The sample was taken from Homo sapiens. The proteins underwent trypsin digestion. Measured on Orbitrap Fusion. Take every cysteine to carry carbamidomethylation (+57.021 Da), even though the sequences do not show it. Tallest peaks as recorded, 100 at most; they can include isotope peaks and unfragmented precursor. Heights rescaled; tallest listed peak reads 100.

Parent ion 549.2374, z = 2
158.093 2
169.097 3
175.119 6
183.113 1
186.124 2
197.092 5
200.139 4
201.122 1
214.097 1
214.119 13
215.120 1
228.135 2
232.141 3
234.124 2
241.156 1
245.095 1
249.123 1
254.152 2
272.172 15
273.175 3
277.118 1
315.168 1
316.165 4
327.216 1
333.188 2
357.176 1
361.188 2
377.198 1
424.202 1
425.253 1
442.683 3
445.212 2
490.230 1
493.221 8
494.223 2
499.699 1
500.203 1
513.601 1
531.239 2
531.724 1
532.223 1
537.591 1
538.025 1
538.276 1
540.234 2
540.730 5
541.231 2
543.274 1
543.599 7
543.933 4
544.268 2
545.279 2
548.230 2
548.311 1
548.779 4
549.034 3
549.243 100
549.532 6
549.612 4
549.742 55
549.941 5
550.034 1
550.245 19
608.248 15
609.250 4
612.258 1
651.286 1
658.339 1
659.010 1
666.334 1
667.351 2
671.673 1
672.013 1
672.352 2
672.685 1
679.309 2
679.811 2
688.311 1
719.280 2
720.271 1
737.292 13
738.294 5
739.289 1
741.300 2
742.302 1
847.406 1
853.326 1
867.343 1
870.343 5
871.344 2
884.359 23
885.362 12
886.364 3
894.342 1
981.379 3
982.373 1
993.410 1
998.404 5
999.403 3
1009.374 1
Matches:
1. VNFEDCTGR - almost certain
Modified residues: only the fixed ones
Molecular formula: C44H68N14O17S
Theoretical neutral mass: 1096.4608 Da
Precursor error: -0.5 ppm
Intensity explained: 71%
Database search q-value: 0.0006
Organism: Homo sapiens
Observed mass: 1096.460 Da
Annotated peaks:
  158.09 y1-NH3
  175.12 y1
  186.12 a2
  197.09 b2-NH3
  214.12 b2
  215.12 b2 iso1
  232.14 y2
  249.12 int(FE-CO)
  277.12 int(FE)
  316.17 y3-NH3
  333.19 y3
  361.19 b3
  442.68 y7^2+
  490.23 b4
  493.22 y4
  494.22 y4 iso1
  499.70 y8^2+
  500.20 y8^2+ iso1
  540.23 precursor-H2O^2+
  540.73 precursor-NH3^2+
  541.23 precursor-NH3^2+ iso1
  549.24 precursor^2+
  549.74 precursor^2+ iso1
  550.25 precursor^2+ iso2
  608.25 y5
  609.25 y5 iso1
  719.28 y6-H2O
  720.27 y6-NH3
  737.29 y6
  738.29 y6 iso1
  884.36 y7
  885.36 y7 iso1
  886.36 y7 iso2
  981.38 y8-NH3
  998.40 y8
  999.40 y8 iso1